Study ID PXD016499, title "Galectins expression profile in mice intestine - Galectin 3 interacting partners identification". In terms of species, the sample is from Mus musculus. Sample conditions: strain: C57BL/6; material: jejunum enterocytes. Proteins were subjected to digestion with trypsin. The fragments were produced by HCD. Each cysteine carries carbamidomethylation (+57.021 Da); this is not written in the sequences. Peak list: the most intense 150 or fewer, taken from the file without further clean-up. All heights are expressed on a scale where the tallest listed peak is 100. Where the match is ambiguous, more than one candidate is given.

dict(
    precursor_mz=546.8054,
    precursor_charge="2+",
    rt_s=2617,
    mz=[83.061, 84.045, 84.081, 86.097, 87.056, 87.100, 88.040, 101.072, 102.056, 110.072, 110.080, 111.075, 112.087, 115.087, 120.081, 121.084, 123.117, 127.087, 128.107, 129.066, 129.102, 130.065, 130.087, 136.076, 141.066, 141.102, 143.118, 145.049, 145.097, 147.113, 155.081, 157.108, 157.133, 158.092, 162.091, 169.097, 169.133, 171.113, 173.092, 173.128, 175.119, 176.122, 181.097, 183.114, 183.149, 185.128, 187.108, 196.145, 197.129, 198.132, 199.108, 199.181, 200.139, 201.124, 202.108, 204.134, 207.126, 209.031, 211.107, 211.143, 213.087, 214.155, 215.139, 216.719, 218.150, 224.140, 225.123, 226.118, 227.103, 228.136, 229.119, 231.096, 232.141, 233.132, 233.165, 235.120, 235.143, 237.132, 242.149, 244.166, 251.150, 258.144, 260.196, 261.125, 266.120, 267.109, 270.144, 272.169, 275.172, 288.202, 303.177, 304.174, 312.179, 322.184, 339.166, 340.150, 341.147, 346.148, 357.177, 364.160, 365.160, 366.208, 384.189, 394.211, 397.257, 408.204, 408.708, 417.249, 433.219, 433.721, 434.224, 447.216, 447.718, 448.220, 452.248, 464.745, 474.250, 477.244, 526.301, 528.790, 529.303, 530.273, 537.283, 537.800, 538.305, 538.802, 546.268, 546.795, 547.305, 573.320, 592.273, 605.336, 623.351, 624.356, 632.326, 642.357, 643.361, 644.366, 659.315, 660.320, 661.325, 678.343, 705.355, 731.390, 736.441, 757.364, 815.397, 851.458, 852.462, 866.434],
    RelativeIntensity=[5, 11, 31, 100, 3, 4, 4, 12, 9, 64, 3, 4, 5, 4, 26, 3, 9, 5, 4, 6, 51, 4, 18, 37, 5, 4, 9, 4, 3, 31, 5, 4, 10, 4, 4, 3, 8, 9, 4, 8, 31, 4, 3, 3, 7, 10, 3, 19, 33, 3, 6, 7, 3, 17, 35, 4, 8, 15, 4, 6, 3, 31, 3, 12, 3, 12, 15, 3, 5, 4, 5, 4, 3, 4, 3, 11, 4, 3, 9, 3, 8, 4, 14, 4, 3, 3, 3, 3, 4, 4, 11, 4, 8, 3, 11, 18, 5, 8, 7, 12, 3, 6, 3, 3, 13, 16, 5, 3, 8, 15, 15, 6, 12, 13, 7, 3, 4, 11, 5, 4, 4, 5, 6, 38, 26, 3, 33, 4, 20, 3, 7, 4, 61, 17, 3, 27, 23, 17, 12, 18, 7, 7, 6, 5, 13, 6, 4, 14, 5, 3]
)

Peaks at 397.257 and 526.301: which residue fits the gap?
A difference of 129.044 is observed; it matches glutamate (E), residue mass 129.043.

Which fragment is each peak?
147.113: y1, 260.196: y2, 397.257: y3, 526.301: y4, 623.351: y5, 312.179: y5^2, 736.441: y6, 851.458: y7, 242.149: b2, 357.177: b3, 129.102: y1-H2O, 130.087: y1-NH3, 605.336: y5-H2O, 303.177: y5-H2O^2, 224.140: b2-H2O, 225.123: b2-NH3, 339.166: b3-H2O, 340.150: b3-NH3, 452.248: b4-H2O, 678.343: b6-H2O, 815.397: b7-H2O, 408.204: b7-H2O^2, 464.745: b8-H2O^2, 101.072: a1, 214.155: a2, 537.800: precursor-H2O^2, 183.149: LP-CO internal, 199.108: PE-CO internal, 201.124: LD-CO internal, 211.143: LP internal, 227.103: PE internal, 229.119: LD internal, 251.150: HL internal, 267.109: EH internal, 346.148: PEH-H2O internal, 364.160: PEH internal, 477.244: LPEH internal, 84.045: immonium E-H2O, 84.081: immonium K-NH3, 86.097: immonium L/I, 88.040: immonium D, 102.056: immonium E, 110.072: immonium H, 87.100: immonium L/I isotope, 111.075: immonium H isotope, 365.160: PEH internal isotope, 408.708: b7-H2O^2 isotope, 538.305: precursor-H2O^2 isotope, 538.802: precursor-H2O^2 2nd isotope, 624.356: y5 isotope, 852.462: y7 isotope

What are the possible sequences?
  QLDLPEHLK, 99%

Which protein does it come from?
Riboflavin kinase (Rfk, Q8CFV9), residues 129 to 137.